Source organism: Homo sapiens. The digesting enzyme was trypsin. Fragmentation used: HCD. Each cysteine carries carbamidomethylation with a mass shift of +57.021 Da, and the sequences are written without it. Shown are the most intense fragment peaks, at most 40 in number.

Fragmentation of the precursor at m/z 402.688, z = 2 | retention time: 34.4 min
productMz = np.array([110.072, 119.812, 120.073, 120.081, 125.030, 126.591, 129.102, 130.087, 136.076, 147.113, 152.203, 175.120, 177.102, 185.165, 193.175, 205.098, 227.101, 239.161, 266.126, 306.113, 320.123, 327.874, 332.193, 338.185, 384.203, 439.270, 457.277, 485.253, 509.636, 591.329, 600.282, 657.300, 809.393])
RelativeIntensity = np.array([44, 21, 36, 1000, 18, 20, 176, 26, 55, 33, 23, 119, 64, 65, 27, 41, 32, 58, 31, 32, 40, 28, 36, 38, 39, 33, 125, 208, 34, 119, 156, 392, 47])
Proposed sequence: FGDFYR (prob. 98%)
PTMs: none
Monoisotopic mass: 803.3602 Da
Share of listed intensity explained: 66%
Backbone bonds with an ion: 5 of 5
Protein match: Carboxypeptidase D (CPD, O75976)
Taxon: Homo sapiens
Precursor neutral mass: 803.361 Da
Order taken from the database: none
Ions assigned:
120.081,immonium F
657.300,y5
485.253,y3
600.282,y4
175.120,y1
177.102,a2
136.076,immonium Y
205.098,b2
320.123,b3
338.185,y2